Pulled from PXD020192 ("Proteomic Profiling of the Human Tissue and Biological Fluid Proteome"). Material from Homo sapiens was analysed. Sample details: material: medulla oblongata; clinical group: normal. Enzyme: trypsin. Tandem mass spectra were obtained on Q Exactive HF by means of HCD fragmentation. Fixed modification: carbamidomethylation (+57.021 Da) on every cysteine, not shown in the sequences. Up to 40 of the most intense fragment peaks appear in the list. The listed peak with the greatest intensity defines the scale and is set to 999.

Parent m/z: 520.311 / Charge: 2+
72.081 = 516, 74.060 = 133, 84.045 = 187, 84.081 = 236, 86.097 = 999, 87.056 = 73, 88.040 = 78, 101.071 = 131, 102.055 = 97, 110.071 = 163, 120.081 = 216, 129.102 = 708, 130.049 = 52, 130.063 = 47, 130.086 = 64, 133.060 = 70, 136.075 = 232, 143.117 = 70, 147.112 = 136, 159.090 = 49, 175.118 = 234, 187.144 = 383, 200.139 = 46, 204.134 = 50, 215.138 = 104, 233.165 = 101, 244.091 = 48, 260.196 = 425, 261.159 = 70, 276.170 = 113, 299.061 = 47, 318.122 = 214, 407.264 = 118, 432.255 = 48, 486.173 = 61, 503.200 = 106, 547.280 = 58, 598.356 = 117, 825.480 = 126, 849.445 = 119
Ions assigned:
m/z 74.060: a1
m/z 84.081: immonium K-NH3
m/z 86.097: immonium L/I
m/z 87.056: immonium N
m/z 129.102: y1-H2O
m/z 130.086: y1-NH3
m/z 147.112: y1
m/z 187.144: a2
m/z 215.138: b2
m/z 260.196: y2
m/z 598.356: y6
m/z 825.480: y8
Proposed peptides:
1. TLNISGPPLK (65%)
2. something unlisted (35%)
Observed mass: 1038.607 Da